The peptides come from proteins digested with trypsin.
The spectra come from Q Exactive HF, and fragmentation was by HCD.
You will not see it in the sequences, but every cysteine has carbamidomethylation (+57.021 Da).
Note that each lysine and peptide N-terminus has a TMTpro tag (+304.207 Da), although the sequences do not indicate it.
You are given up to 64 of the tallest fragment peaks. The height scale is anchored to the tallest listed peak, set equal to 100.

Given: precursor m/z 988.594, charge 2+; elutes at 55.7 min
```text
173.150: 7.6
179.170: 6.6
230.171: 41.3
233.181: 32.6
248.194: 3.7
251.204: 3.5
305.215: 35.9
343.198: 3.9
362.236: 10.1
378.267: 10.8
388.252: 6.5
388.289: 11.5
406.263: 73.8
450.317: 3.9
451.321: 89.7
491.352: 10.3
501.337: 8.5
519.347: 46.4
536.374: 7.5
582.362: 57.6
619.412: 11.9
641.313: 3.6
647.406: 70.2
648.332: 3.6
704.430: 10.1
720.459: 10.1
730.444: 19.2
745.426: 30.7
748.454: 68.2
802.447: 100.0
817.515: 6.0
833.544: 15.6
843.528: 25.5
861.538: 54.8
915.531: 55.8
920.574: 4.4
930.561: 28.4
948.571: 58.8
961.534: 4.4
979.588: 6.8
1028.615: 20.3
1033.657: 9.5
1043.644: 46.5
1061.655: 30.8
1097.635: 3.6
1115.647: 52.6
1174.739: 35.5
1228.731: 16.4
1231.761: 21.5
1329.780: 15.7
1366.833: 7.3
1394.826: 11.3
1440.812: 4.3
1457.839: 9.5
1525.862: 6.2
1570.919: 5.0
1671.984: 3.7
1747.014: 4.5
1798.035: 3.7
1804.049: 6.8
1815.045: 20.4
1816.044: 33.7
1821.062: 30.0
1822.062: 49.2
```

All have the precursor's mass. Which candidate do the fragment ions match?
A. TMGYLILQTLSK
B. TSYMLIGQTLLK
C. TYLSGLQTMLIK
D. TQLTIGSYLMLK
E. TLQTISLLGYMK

E fits best. For the b and y ions, the match counts are 4 for A, 4 for B, 5 for C, 10 for D and 22 for E.

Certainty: 99%
What each peak is: 305.215 is tag ion, 343.198 is int. LQT, 378.267 is a_1, 406.263 is b_1, 451.321 is y_1, 491.352 is a_2, 501.337 is b_2-H2O, 519.347 is b_2, 582.362 is y_2, 619.412 is a_3, 647.406 is b_3, 720.459 is a_4, 730.444 is b_4-H2O, 745.426 is y_3, 748.454 is b_4, 802.447 is y_4, 833.544 is a_5, 843.528 is b_5-H2O, 861.538 is b_5, 915.531 is y_5, 920.574 is a_6, 930.561 is b_6-H2O, 948.571 is b_6, 979.588 is p-H2O^2, 1028.615 is y_6, 1033.657 is a_7, 1043.644 is b_7-H2O, 1061.655 is b_7, 1097.635 is y_7-H2O, 1115.647 is y_7, 1174.739 is b_8, 1228.731 is y_8, 1231.761 is b_9, 1329.780 is y_9, 1366.833 is a_10, 1394.826 is b_10, 1440.812 is y_10-NH3, 1457.839 is y_10, 1525.862 is b_11, 1570.919 is y_11